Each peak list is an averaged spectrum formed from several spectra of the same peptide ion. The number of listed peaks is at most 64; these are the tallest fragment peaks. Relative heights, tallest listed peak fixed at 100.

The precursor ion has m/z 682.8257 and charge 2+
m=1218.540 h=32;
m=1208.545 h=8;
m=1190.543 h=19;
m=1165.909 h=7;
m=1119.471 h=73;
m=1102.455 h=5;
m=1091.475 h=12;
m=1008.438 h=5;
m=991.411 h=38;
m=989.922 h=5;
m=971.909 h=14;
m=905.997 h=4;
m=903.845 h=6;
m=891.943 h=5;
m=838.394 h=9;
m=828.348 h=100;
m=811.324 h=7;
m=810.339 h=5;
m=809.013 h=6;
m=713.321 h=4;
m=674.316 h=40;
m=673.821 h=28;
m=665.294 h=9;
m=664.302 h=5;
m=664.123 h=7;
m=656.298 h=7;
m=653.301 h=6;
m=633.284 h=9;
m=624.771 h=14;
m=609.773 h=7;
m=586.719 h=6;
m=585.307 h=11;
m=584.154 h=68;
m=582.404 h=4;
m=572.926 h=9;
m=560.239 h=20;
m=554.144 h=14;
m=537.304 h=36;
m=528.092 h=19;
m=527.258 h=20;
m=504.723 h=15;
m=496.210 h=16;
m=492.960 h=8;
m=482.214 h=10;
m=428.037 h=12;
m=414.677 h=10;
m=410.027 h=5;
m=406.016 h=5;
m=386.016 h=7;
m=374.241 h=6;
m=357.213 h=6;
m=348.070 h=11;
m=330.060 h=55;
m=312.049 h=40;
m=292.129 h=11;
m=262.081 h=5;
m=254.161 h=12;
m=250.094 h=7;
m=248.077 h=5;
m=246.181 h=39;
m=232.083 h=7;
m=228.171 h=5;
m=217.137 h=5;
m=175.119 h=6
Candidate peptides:
- RPGTDEGDYQVK	99%
Mods: none
Molecular formula: C57H89N17O22
Calculated monoisotopic mass: 1363.6368 Da
Matched intensity: 57%
Bond coverage: 9 of 11
Peaks accounted for: 246.181 [y2], 374.241 [y3], 537.304 [y4], 838.394 [y7], 1208.545 [y11], 254.161 [b2], 527.258 [b5], 656.298 [b6], 713.321 [b7], 828.348 [b8], 414.677 [b8++], 991.411 [b9], 496.210 [b9++], 1119.471 [b10], 560.239 [b10++], 1218.540 [b11], 609.773 [b11++], 228.171 [y2-H2O], 357.213 [y3-NH3], 1190.543 [y11-H2O], 810.339 [b8-H2O], 811.324 [b8-NH3], 1091.475 [a10], 673.821 [precursor-H2O++], 674.316 [precursor-NH3++], 292.129 [internal-YQ]

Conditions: The sample comes from Escherichia coli. Frag. method: HCD.